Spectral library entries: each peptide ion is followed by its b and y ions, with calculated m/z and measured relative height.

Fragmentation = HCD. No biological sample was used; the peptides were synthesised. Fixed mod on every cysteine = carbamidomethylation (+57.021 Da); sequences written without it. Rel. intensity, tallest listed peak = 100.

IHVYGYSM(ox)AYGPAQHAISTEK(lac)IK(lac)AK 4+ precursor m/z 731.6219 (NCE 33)
861.973 = 100 = y15++
1048.589 = 51 = y8+
943.505 = 46 = y16++
251.150 = 43 = b2+
418.266 = 42 = y3+
1038.471 = 41 = b9+
733.367 = 41 = b6+
833.462 = 41 = y14++
1232.710 = 37 = y10+
1161.672 = 35 = y9+
350.219 = 32 = b3+
979.023 = 27 = y17++
820.399 = 24 = b7+
967.434 = 22 = b8+
1369.769 = 22 = y11+
218.150 = 21 = y2+
531.350 = 20 = y4+
570.303 = 18 = b5+
147.113 = 18 = y1+
685.388 = 18 = y11++
731.466 = 13 = y5+
961.556 = 12 = y7+
513.282 = 12 = b4+
860.509 = 9 = y6+
484.221 = 6 = b8++
519.739 = 6 = b9++
749.417 = 6 = y12++
1052.541 = 5 = y18++
784.936 = 4 = y13++
350.201 = 4 = y8+++
804.402 = 4 = y21+++
1497.827 = 4 = y12+

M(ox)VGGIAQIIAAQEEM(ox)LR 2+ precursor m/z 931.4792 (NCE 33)
1076.541 = 100 = y9+
963.456 = 85 = y8+
361.154 = 64 = b4+
1388.720 = 62 = y12+
247.111 = 58 = b2+
1189.625 = 57 = y10+
892.419 = 50 = y7+
1317.683 = 36 = y11+
474.238 = 32 = b5+
304.133 = 32 = b3+
175.119 = 28 = y1+
673.334 = 22 = b7+
821.382 = 20 = y6+
545.275 = 19 = b6+
564.281 = 17 = y4+
1615.847 = 13 = y15+
435.238 = 12 = y3+
693.324 = 11 = y5+
786.418 = 11 = b8+
288.203 = 9 = y2+
1558.826 = 5 = y14+

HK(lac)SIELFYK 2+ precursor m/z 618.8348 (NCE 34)
338.182 = 100 = b2+
310.176 = 84 = y2+
780.425 = 83 = b6+
667.341 = 76 = b5+
899.487 = 76 = y7+
147.113 = 71 = y1+
927.493 = 57 = b7+
1099.603 = 41 = y8+
457.245 = 31 = y3+
570.329 = 19 = y4+
538.298 = 13 = b4+
425.214 = 12 = b3+
699.371 = 12 = y5+
812.455 = 7 = y6+
1090.557 = 3 = b8+
390.716 = 3 = b6++

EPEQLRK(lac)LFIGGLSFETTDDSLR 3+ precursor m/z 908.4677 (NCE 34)
175.119 = 100 = y1+
227.103 = 83 = b2+
1170.527 = 72 = y10+
1397.654 = 43 = y13+
490.262 = 38 = y4+
1184.629 = 34 = y20++
1083.495 = 31 = y9+
807.384 = 29 = y7+
936.427 = 28 = y8+
375.235 = 19 = y3+